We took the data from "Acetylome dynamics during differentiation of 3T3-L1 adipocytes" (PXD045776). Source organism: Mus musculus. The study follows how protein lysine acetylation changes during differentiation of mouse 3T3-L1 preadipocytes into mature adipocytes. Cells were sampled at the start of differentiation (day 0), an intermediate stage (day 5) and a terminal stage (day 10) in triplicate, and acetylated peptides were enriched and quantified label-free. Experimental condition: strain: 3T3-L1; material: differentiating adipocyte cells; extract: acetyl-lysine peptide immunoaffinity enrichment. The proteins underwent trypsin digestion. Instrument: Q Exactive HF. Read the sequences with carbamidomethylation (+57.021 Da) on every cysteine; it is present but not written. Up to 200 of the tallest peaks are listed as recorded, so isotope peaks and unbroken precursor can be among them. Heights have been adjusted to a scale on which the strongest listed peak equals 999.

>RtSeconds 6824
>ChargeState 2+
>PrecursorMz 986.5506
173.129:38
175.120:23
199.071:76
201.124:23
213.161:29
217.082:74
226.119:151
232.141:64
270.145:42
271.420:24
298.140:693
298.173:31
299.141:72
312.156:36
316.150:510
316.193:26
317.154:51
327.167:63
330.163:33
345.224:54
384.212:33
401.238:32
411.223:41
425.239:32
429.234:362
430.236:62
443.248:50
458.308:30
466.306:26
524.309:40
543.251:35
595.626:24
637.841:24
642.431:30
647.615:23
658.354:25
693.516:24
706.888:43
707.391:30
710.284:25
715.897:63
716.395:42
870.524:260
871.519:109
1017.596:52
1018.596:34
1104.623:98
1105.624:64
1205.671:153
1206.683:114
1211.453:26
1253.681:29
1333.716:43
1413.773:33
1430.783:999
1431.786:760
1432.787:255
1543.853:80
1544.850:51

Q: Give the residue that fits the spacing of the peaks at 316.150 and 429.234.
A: The peaks are 113.084 apart, matching leucine or isoleucine (L/I) with residue mass 113.084.

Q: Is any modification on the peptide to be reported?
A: Yes. On the peptide: propionylation on K13.

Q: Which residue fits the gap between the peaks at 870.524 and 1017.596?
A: Measured gap 147.072 versus residue mass 147.068: a match to phenylalanine (F).

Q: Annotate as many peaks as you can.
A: 175.120 [y1] | 232.141 [y2] | 345.224 [y3] | 458.308 [y4] | 642.431 [y5] | 870.524 [y7] | 1017.596 [y8] | 1104.623 [y9] | 1205.671 [y10] | 1333.716 [y11] | 1430.783 [y12] | 715.897 [y12++] | 1543.853 [y13] | 217.082 [b2] | 316.150 [b3] | 429.234 [b4] | 658.354 [y11-H2O++] | 1413.773 [y12-NH3] | 706.888 [y12-H2O++] | 199.071 [b2-H2O] | 298.140 [b3-H2O] | 411.223 [b4-H2O] | 524.309 [b5-H2O] | 401.238 [a4] | 173.129 [TV-CO internal] | 201.124 [TV internal] | 213.161 [VL internal] | 226.119 [PQ internal] | 327.167 [PQT internal] | 299.141 [b3-H2O isotope] | 317.154 [b3 isotope] | 430.236 [b4 isotope] | 707.391 [y12-H2O++ isotope] | 716.395 [y12++ isotope] | 1018.596 [y8 isotope] | 1105.624 [y9 isotope] | 1206.683 [y10 isotope] | 1431.786 [y12 isotope] | 1432.787 [y12 2nd isotope] | 1544.850 [y13 isotope]

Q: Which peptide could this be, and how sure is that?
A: {"DTVLLPQTSFPMK[+56.0262]LLGR": "probable, 90%"}

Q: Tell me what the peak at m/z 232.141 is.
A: m/z 232.141, ion y2, the last 2 residues (GR), charge 1+.

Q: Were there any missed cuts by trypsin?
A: Count: 0.

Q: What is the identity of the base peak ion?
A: m/z 1430.783 is due to y12, that is, the last 12 residues (PQTSFPMKLLGR), charge 1+.